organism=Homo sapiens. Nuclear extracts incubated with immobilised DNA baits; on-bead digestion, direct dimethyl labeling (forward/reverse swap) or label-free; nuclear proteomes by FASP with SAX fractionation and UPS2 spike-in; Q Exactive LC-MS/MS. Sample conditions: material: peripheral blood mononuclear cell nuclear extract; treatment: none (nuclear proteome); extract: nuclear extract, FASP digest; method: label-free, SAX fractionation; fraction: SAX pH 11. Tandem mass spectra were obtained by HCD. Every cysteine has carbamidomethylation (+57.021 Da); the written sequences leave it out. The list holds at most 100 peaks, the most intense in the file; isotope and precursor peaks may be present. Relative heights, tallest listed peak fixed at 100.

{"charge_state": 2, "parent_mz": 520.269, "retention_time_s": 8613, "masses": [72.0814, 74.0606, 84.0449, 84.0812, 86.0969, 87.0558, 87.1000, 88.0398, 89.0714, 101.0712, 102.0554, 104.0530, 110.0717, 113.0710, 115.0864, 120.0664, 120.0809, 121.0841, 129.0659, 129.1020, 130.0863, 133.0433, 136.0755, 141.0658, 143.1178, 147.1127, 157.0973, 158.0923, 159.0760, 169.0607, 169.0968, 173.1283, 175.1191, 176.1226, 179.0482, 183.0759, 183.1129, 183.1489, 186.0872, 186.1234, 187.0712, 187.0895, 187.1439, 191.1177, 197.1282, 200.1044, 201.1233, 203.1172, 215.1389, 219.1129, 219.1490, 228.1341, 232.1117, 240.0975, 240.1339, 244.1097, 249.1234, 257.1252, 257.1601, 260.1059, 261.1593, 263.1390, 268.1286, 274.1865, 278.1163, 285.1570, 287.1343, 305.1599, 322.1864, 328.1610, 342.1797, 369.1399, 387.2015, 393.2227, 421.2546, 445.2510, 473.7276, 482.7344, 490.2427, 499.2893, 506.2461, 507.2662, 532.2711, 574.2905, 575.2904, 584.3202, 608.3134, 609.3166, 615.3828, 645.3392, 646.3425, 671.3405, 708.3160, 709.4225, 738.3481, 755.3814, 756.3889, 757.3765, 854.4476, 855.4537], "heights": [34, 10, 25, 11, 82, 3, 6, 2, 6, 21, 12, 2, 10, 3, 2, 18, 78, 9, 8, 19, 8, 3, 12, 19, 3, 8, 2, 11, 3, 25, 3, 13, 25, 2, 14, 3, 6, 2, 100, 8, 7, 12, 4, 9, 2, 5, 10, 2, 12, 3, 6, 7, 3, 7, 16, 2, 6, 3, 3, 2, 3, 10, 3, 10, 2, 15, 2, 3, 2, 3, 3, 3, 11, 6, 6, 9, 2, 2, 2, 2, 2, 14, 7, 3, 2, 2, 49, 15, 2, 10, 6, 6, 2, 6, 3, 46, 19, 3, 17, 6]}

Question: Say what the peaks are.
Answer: 72.08 [imm. V], 74.06 [imm. T], 87.06 [imm. N], 120.08 [imm. F], 121.08 [imm. F 13C], 158.09 [a2], 169.06 [b2-17], 175.12 [y1], 176.12 [y1 13C], 186.09 [b2], 187.09 [b2 13C], 191.12 [internal AF-28], 219.11 [internal AF], 249.12 [internal FT], 257.16 [a3], 268.13 [b3-17], 285.16 [b3], 287.13 [internal TNA], 305.16 [y2-17], 322.19 [y2], 393.22 [y3], 490.24 [y4-17], 507.27 [y4], 608.31 [y5], 609.32 [y5 13C], 738.35 [y6-17], 755.38 [y6], 756.39 [y6 13C], 854.45 [y7], 855.45 [y7 13C]

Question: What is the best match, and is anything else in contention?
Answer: {"ANVFTNAFR": "secure"}

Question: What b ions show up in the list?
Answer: b2 and b3.

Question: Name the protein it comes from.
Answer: Myeloperoxidase (MPO, P05164), residues 491 to 499.